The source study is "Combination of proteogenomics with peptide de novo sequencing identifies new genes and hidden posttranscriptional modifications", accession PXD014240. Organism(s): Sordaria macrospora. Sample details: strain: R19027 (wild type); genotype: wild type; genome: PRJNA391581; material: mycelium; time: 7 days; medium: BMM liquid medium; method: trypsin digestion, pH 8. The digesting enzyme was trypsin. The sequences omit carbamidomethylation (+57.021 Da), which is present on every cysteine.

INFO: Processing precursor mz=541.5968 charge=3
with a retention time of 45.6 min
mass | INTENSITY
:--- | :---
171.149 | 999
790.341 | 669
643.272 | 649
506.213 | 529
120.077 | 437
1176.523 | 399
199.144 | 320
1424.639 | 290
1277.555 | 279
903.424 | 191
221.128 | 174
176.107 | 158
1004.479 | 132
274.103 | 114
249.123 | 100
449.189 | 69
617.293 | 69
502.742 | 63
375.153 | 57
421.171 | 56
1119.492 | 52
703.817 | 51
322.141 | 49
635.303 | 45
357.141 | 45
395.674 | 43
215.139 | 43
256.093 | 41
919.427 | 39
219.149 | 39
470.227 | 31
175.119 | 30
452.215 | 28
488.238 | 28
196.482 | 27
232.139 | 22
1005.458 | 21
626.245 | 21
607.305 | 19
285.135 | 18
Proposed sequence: VVFTGDTLFHGGCGR (99%)
Modifications: only the fixed ones
Elemental formula: C71H107N21O21S
Theoretical neutral mass: 1621.7671 Da
Mass error: +0.9 ppm
Matched intensity: 85%
Protein match: hydroxyacylglutathione hydrolase (SMACR_02597, A0A8S9A722)
Protein positions: 159-173
Residues whose order the peaks leave open: G12-C13
Identified fragments:
171.149,a2
175.119,y1
199.144,b2
215.139,int. TL
221.128,int. FT-CO
232.139,y2
249.123,int. FT
256.093,int. TGD-H2O
274.103,int. TGD
285.135,int. FH
322.141,y6^2
375.153,int. TGDT
395.674,y7^2
421.171,int. FTGD
449.189,y4
452.215,y8^2
502.742,y9^2
506.213,y5
607.305,b12-H2O^2
626.245,y6-NH3
643.272,y6
703.817,y13-H2O^2
790.341,y7
903.424,y8
1004.479,y9
1119.492,y10
1176.523,y11
1277.555,y12
1424.639,y13